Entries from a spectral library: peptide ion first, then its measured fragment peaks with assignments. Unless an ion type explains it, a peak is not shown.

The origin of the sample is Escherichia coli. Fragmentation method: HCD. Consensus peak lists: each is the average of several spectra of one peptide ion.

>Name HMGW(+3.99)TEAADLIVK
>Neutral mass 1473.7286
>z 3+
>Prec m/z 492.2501
Product m/z	Abund	ion
102.055	473	immonium E
110.072	896	immonium H
129.102	455	y1-H2O
130.087	256	y1-NH3
147.113	481	y1
241.112	162	a2
246.182	499	y2
258.109	292	internal AAD
258.605	236	b4^2
269.107	999	b2
300.156	371	internal ADL
308.117	134	b3-H2O
326.128	199	b3
342.203	261	internal DLI
359.268	177	y3
364.645	136	b6-H2O^2
371.193	369	internal AADL
413.240	227	internal ADLI
472.350	283	y4
516.202	177	b4
587.377	412	y5
599.239	280	b5-H2O
617.248	156	b5
658.413	571	y6
729.451	639	y7
746.292	170	b6
959.542	122	y9
Posterior probability: 99%